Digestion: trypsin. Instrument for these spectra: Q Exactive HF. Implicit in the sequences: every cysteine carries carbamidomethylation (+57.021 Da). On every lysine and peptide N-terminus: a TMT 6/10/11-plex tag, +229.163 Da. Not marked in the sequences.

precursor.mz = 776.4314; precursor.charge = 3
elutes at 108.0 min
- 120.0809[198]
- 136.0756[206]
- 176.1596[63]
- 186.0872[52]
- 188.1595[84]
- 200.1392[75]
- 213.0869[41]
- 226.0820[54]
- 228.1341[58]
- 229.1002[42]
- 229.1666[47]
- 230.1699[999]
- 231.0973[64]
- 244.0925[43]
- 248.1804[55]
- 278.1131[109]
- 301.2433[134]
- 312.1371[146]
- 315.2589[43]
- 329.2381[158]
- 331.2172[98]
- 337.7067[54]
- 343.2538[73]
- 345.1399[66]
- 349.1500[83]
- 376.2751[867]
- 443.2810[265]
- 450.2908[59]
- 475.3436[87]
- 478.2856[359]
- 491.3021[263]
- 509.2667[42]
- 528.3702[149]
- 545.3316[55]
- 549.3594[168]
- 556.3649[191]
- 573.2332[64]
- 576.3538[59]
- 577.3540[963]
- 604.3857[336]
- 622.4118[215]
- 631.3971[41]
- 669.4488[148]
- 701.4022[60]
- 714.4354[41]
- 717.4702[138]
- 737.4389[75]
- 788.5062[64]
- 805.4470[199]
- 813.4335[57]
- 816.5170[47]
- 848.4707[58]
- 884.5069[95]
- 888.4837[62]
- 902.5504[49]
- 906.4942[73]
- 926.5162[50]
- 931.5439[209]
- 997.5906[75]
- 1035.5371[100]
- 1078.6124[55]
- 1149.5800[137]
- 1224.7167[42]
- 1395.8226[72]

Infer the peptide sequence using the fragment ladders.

A neutral mass of 2326.272 Da follows from the precursor at m/z 776.4314 with charge 3+.

Beginning at water plus a proton (19.018), read the y ions from the C-terminus:
y1 376.2751: +357.2573 = K(+229.16)
y2 491.3021: +115.0270 = D
y3 604.3857: +113.0836 = L/I
y4 717.4702: +113.0845 = L/I
y5 788.5062: +71.0360 = A
y6 902.5504: +114.0442 = N
The gap from the last y ion to the whole peptide (MH+) is 1424.73, which corresponds to unidentified residues

Series: b; read from: N-terminus; start: a proton (1.007):
b1 331.2172: +330.2099 = T with the terminal +229.16
b2 478.2856: +147.0684 = F
b3 577.3540: +99.0684 = V
b5 805.4470: +228.0930 = a gap that may be D + L/I, or E + V, or M + P, or N + N (this step gives no order)
b6 906.4942: +101.0472 = T
b7 1035.5371: +129.0429 = E
b8 1149.5800: +114.0429 = N

Joining the ladders at b 1149.5800 and y 902.5504: 276.16 = a gap that may be L/I + Y (this step gives no order)

Result: TFV[228.0930]TEN[276.16]NALLDK, incomplete where a mass is shown. Any L could be I.

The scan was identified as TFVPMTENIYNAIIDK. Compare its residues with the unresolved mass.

228.0930 Da is PM, whose residues add up to 228.093.
276.16 Da is IY, whose residues add up to 276.147.
The whole peptide comes to 2326.265 Da, against 2326.272 measured.

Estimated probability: 0.99
Peak identities:
imm F	120.0809
imm Y	136.0756
int. NA	186.0872
int. NI-CO	200.1392
int. TE-H2O	213.0869
int. EN-H2O	226.0820
int. NI	228.1341
int. PM	229.1002
cleaved tag	230.1699
int. TE	231.0973
int. EN	244.0925
int. YN	278.1131
b1	331.2172
int. TEN	345.1399
int. YNA	349.1500
y1	376.2751
a2	450.2908
b2	478.2856
y2	491.3021
a3	549.3594
int. PMTEN	573.2332
b3	577.3540
y3	604.3857
y4	717.4702
y5	788.5062
b5	805.4470
b6-H2O	888.4837
y6	902.5504
b6	906.4942
b7	1035.5371
b8	1149.5800